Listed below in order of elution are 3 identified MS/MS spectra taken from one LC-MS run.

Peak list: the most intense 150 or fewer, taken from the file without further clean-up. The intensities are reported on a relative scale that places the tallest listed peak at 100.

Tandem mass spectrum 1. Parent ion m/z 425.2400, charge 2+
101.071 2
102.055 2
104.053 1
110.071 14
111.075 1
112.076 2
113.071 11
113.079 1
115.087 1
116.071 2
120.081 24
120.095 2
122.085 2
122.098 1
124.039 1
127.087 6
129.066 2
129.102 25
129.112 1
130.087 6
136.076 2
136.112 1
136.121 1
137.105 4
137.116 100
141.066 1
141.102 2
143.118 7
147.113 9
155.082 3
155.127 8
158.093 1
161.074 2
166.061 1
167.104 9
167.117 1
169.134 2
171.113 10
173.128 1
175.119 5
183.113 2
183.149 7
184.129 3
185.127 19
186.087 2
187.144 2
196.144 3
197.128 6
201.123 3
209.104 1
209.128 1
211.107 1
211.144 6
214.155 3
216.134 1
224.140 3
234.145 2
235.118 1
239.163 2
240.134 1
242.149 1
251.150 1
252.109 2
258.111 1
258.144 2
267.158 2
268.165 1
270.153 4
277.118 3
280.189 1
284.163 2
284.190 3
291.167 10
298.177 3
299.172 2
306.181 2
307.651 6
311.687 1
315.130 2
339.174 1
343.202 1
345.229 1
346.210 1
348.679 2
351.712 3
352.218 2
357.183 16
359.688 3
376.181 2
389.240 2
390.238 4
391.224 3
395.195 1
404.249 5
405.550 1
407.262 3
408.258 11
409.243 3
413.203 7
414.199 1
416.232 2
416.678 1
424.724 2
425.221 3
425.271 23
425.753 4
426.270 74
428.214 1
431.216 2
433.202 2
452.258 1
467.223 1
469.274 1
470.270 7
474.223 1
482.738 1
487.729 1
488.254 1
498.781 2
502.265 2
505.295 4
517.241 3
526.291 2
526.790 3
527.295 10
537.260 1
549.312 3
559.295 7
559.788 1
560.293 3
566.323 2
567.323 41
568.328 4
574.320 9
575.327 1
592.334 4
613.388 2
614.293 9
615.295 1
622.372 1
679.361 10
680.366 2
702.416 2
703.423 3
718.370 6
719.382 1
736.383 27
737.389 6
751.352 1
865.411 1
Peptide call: LGSSTLGSK, probability 90%
Organism: Homo sapiens | Observed mass: 848.465 Da
Peak annotations: y8 736.383, y1-H2O 129.102, y7 679.361, y3 291.167, b2 171.113, y1 147.113, y6-H2O 574.320, a2 143.118, y8-H2O 718.370, y8+i 737.389, y1-NH3 130.087, y4 404.249, y5 505.295, y6 592.334, y8-H2O^2 359.688, y7+i 680.366, y2 234.145, precursor-H2O^2 416.232, b3 258.144, y6-H2O+i 575.327, y2-H2O 216.134, b3-H2O 240.134, b5-H2O 428.214

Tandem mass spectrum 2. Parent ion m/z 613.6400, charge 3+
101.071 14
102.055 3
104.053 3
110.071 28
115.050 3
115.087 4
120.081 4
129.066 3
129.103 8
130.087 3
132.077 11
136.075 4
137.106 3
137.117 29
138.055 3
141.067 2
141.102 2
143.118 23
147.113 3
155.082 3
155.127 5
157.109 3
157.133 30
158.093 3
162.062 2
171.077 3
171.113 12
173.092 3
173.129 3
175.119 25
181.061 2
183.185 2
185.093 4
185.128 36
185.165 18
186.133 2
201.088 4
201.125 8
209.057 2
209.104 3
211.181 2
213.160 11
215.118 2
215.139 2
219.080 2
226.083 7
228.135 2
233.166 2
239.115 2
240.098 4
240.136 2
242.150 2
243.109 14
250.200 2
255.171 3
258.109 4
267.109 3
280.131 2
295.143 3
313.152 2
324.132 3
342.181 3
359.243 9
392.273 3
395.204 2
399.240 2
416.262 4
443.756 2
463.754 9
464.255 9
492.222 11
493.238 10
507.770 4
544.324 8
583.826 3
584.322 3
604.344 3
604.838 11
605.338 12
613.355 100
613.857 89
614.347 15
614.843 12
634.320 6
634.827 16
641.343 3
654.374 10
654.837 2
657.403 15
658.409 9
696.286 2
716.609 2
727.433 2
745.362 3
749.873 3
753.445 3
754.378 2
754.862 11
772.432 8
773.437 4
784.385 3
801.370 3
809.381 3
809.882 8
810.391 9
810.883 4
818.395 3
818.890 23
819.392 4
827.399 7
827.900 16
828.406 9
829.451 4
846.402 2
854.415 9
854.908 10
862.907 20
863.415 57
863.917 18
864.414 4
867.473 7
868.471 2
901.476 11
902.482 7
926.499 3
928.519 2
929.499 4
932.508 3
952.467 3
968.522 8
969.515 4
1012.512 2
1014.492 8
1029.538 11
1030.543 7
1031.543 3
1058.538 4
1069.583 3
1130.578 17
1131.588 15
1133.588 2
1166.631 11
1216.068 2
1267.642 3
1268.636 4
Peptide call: IAEQEHTQEDLQQLR isolated at M+1, probability 90%
Organism: Homo sapiens | Observed mass: 1837.898 Da (M+1 peak)
Peak annotations: y14^2+i 863.415, b2 185.128, a2 157.133, immonium H 110.071, y1 175.119, y13-NH3^2 818.890, y14^2 862.907, y14^2+2i 863.917, y9 1130.578, y13^2+i 827.900, y10^2+i 634.827, y5 657.403, y9+i 1131.588, immonium Q 101.071, y8 1029.538, y7 901.476, y14-NH3^2 854.415, y13^2+2i 828.406, b7+i 810.391, y5+i 658.409, y6 772.432, y4 544.324, y7+i 902.482, y13^2 827.399, y8+i 1030.543, y10^2 634.320, y13-NH3^2+i 819.392, y10+i 1268.636, y14^2+3i 864.414, y3 416.262, y6+i 773.437, y1-NH3 158.093, b7 809.381, y13-H2O^2 818.395, y1-H2O 157.109, y10 1267.642, immonium E 102.055, y8+2i 1031.543, y8-NH3 1012.512, y3-NH3 399.240, b2+i 186.133

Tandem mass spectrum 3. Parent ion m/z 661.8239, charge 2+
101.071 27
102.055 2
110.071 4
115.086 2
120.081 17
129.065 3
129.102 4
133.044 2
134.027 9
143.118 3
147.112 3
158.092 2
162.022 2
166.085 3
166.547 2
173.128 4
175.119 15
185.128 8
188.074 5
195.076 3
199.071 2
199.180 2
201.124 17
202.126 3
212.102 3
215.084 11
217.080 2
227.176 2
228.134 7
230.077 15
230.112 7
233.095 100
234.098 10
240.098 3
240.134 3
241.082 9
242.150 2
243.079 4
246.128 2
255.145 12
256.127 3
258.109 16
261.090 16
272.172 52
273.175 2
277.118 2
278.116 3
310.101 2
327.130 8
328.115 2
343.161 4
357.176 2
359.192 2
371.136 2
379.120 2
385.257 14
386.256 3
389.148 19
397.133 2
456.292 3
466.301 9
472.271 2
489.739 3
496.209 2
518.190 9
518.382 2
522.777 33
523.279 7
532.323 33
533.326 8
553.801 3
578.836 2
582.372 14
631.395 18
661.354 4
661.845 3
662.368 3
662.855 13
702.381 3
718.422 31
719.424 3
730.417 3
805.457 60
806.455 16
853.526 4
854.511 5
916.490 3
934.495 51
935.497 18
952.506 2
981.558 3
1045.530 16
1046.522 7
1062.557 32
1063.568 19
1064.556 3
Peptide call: C[+57.0215]VQ[+0.9840]ESSVFIPR, probability 99%
Organism: Homo sapiens | Observed mass: 1321.633 Da
Peak annotations: y7 805.457, y2 272.172, y8 934.495, y4 532.323, y6 718.422, b3 389.148, y8+i 935.497, y5 631.395, immonium F 120.081, y7+i 806.455, y9-H2O 1045.530, y1 175.119, y3 385.257, y2-NH3 255.145, b4 518.190, y4+i 533.326, y8-H2O 916.490, y6+i 719.424, y1-NH3 158.092, b3-H2O 371.136, immonium E 102.055, a1 133.044, y2+i 273.175, int(ES) 217.080, int(ES-H2O) 199.071

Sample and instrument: This sample is of Homo sapiens origin. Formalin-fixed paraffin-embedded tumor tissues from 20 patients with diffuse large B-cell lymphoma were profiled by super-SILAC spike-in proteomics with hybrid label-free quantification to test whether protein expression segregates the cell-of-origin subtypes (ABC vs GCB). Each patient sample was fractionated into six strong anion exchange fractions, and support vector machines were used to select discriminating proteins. Sample conditions: material: formalin-fixed paraffin-embedded tumor tissue; clinical group: diffuse large B-cell lymphoma; mixed: patient tumor and super-SILAC cell line standard; extract: tryptic peptides, strong anion exchange fractionation. The protease here was trypsin. Note that fragmentation was by HCD.